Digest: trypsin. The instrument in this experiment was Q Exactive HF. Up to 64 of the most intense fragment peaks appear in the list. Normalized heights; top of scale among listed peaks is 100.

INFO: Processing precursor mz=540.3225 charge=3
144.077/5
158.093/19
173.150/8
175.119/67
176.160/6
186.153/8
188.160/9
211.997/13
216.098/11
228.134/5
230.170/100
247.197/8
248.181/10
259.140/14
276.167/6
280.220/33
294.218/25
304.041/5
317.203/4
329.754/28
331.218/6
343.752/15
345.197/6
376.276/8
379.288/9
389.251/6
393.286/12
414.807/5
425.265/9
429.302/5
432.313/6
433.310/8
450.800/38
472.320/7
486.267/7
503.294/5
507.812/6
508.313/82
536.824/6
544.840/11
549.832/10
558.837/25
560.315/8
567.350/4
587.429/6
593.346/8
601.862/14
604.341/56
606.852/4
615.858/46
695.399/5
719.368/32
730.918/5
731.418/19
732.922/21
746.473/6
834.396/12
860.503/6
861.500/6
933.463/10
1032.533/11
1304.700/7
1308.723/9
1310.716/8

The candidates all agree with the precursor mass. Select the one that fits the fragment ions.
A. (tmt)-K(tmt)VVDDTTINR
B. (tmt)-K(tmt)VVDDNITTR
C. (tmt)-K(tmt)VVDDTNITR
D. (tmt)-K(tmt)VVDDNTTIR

C - (tmt)-K(tmt)VVDDTNITR. Totals of matched b and y ions: 14 for A, 13 for B, 17 for C and 14 for D.

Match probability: 0.99
Peak assignments:
- y1-NH3, 158.093
- y1, 175.119
- TN internal, 216.098
- NI internal, 228.134
- intact tag, 230.170
- y2-NH3, 259.140
- y2, 276.167
- b1^2, 294.218
- b2^2, 343.752
- y3, 389.251
- b3^2, 393.286
- b4^2, 450.800
- y4-NH3, 486.267
- y4, 503.294
- b5^2, 508.313
- b6-H2O^2, 549.832
- b6^2, 558.837
- b1, 587.429
- y5, 604.341
- b7-H2O^2, 606.852
- b7^2, 615.858
- y6, 719.368
- y7, 834.396
- y8, 933.463
- y9, 1032.533